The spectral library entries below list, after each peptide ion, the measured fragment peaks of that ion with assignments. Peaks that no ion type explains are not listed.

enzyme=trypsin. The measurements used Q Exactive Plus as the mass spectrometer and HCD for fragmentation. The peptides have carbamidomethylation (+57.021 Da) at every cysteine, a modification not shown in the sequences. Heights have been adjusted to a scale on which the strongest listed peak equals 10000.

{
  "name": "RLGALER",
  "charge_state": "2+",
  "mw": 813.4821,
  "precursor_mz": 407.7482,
  "productMz": [157.108, 158.092, 175.119, 253.164, 304.161, 381.226, 398.250, 399.236, 400.218, 417.246, 483.340, 494.314, 511.334, 528.282, 545.300, 612.383, 623.354, 640.379, 658.389],
  "RelativeIntensity": [772, 2452, 10000, 793, 539, 2068, 3007, 6392, 628, 581, 1751, 673, 749, 543, 1032, 2846, 827, 3040, 3093],
  "annotation": ["y1-H2O", "y1-NH3", "y1", "b2-NH3", "y2", "b4-NH3", "b4", "p-NH3++", "y3-NH3", "y3", "a5", "b5-NH3", "b5", "y5-NH3", "y5", "a6", "b6-NH3", "b6", "y6"]
}
Assignment confidence: near certain, 98%